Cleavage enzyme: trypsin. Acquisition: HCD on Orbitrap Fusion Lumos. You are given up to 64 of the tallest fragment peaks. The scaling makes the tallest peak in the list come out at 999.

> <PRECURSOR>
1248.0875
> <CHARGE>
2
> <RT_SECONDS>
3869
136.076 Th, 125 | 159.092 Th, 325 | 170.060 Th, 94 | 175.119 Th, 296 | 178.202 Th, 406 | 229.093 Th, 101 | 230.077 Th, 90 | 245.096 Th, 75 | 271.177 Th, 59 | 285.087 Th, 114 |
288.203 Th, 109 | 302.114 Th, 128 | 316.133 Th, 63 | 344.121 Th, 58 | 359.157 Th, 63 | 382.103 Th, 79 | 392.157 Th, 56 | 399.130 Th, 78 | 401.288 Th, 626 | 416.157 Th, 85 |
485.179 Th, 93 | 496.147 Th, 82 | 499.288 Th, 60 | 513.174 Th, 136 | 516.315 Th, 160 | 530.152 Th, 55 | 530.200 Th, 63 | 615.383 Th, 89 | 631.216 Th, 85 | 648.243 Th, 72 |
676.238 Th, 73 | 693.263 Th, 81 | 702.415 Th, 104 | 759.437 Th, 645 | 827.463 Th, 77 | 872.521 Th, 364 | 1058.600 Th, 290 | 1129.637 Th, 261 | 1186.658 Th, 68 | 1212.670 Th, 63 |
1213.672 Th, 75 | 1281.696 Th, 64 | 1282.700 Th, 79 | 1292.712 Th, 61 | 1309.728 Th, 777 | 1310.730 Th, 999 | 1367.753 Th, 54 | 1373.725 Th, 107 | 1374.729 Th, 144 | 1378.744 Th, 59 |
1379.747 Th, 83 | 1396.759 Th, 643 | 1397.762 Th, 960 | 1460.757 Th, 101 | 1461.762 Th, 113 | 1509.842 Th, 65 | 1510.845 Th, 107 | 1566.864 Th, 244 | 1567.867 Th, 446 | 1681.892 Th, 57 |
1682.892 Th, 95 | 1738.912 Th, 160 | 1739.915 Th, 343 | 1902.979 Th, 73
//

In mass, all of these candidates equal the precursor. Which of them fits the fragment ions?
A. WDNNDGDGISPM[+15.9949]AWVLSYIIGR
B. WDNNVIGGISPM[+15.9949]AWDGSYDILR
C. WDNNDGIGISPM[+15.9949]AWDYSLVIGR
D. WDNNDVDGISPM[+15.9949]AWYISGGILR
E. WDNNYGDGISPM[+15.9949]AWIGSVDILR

E; WDNNYGDGISPM[+15.9949]AWIGSVDILR. Count of matched b and y ions: 4 for A, 7 for B, 4 for C, 6 for D and 16 for E.

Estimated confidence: 98%
Annotated peaks: 136.076: imm Y, 159.092: imm W, 175.119: y1, 230.077: int. GDG, 271.177: y2-NH3, 288.203: y2, 302.114: b2, 316.133: int. PM[+15.9949]A, 344.121: int. DNN, 359.157: int. GSVD, 392.157: int. NNY, 399.130: b3-NH3, 401.288: y3, 416.157: b3, 499.288: y4-NH3, 513.174: b4-NH3, 516.315: y4, 530.200: b4, 615.383: y5, 676.238: b5-NH3, 693.263: b5, 702.415: y6, 759.437: y7, 872.521: y8, 1058.600: y9, 1129.637: y10, 1212.670: y11-CH4SO, 1213.672: y11-CH4SO 13C, 1309.728: y12-CH4SO, 1310.730: y12-CH4SO 13C, 1373.725: y12, 1374.729: y12 13C, 1396.759: y13-CH4SO, 1397.762: y13-CH4SO 13C, 1460.757: y13, 1461.762: y13 13C, 1509.842: y14-CH4SO, 1510.845: y14-CH4SO 13C, 1566.864: y15-CH4SO, 1567.867: y15-CH4SO 13C, 1681.892: y16-CH4SO, 1682.892: y16-CH4SO 13C, 1738.912: y17-CH4SO